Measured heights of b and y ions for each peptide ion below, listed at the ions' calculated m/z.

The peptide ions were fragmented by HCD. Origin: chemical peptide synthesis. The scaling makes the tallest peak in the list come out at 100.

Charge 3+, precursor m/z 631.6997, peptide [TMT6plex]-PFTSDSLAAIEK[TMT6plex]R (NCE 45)
175.119	100	y1
266.692	13	y2++
474.291	11	b2
532.377	18	y2
558.851	16	y8++
575.339	14	b3
661.419	10	y3
777.398	50	b5
845.541	8	y5
864.430	36	b6
916.578	10	y6
977.514	12	b7
1048.551	15	b8
1116.694	17	y8
1119.588	8	b9
1419.800	12	y11

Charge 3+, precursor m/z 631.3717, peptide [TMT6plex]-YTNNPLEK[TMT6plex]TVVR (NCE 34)
175.119	100	y1
274.187	9	y2
373.256	7	y3
393.234	32	b1
416.284	38	y5++
474.303	10	y4
480.806	5	y6++
494.281	16	b2
585.874	52	y8++
608.324	40	b3
642.896	14	y9++
699.917	15	y10++
709.906	24	b8++
722.367	82	b4
750.441	40	y11++
760.430	25	b9++
809.964	38	b10++
831.561	8	y5
859.498	63	b11++
932.504	5	b6
960.604	11	y6
1061.547	8	b7
1073.688	4	y7
1170.741	9	y8

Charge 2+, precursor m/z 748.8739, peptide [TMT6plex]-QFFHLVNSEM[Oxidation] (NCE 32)
166.053	28	y1
295.096	9	y2
358.229	10	b1
382.128	10	y3
451.758	85	b5++
496.171	13	y4
501.292	43	b6++
505.297	20	b2
558.314	53	b7++
595.239	4	y5
601.830	27	b8++
652.366	78	b3
666.351	25	b9++
789.424	100	b4
845.382	4	y7
902.509	70	b5
1001.577	51	b6
1115.620	19	b7
1202.652	3	b8
1331.695	4	b9

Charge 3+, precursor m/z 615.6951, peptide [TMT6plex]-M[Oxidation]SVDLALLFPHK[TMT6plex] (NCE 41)
257.171	61	y2++
305.697	26	y3++
376.276	73	y1
377.206	4	b1
379.232	2	y4++
464.238	3	b2
513.335	58	y2
563.306	6	b3
610.387	96	y3
678.333	51	b4
757.456	18	y4
791.417	46	b5
862.454	100	b6
870.540	5	y5
975.538	36	b7
983.624	2	y6
1088.622	5	b8